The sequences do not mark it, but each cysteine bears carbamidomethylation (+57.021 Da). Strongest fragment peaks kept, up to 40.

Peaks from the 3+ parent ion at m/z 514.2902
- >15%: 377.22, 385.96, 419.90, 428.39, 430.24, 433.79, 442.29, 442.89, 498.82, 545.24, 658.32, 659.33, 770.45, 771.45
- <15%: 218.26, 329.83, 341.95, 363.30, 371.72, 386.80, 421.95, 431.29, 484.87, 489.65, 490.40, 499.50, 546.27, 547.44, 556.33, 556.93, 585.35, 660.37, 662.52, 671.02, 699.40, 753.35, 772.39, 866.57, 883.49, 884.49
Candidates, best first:
1. SLRDINALLDPDAK (near certain)
Precursor error: +15.0 ppm; Share of listed intensity explained: 64%; Bond coverage: 8 of 13; Precursor neutral mass: 1539.849 Da; Residues the ladder does not order: S1-L2, R3-I5, P11-D12, A13-K14
Peak assignments:
| m/z | ion |
|---|---|
| 218.26 | y2 +AK |
| 430.24 | y4 +PD |
| 545.24 | y5 +D |
| 658.32 | y6 +L |
| 329.83 | y6^2+ |
| 421.95 | y8^2+ +AL |
| 671.02 | y12^2+ |
| 585.35 | b5 |
| 699.40 | b6 +N |
| 770.45 | b7 +A |
| 385.96 | b7^2+ |
| 883.49 | b8 +L |
| 442.29 | b8^2+ |
| 498.82 | b9^2+ +L |
| 556.33 | b10^2+ +D |
| 431.29 | y4 13C |
| 546.27 | y5 13C |
| 659.33 | y6 13C |
| 884.49 | b8 13C |

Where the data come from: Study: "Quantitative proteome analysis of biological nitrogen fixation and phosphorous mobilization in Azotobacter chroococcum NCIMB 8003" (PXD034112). Experimental condition: organism: Azotobacter chroococcum; strain: NCIMB 8003; material: cells. Proteins were subjected to digestion with trypsin. MS2 spectra: CID, acquired on Orbitrap Fusion. Fragment m/z values are accurate only to about 0.5.